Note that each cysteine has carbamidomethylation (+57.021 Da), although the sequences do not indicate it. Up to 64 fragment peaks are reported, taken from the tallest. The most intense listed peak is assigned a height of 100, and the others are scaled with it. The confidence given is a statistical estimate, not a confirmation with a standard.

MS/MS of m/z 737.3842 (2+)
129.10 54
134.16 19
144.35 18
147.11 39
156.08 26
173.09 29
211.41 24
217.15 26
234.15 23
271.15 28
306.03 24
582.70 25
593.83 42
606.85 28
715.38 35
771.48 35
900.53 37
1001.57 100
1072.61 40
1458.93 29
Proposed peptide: ATDNATELRNQLK - very high
Modifications: none; Formula: C60H104N20O23; Calculated monoisotopic mass: 1472.7583 Da; Error: -3.0 ppm; From protein: ATP synthase gamma chain (atpG, A5FL19); Protein's organism: Flavobacterium johnsoniae; Observed mass: 1472.754 Da; Order not fixed by the main ion series: A1-T2, L8-L12
Peak assignments:
129.10 54 y1-H2O
134.16 19 ?
144.35 18 ?
147.11 39 y1
156.08 26 ?
173.09 29 b2
211.41 24 ?
217.15 26 ?
234.15 23 ?
271.15 28 int(RN)
306.03 24 ?
582.70 25 ?
593.83 42 y10++
606.85 28 ?
715.38 35 ?
771.48 35 y6
900.53 37 y7
1001.57 100 y8
1072.61 40 y9
1458.93 29 ?

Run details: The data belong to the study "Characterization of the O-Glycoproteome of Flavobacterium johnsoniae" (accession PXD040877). Taxon: Flavobacterium johnsoniae UW101. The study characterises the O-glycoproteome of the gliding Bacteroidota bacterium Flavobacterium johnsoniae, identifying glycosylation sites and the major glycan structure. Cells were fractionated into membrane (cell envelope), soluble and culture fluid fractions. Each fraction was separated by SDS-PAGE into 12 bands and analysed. Experimental condition: strain: UW101; extract: SDS-PAGE gel bands, trypsin digest. The peptides come from proteins digested with trypsin. Run on Orbitrap Fusion Lumos.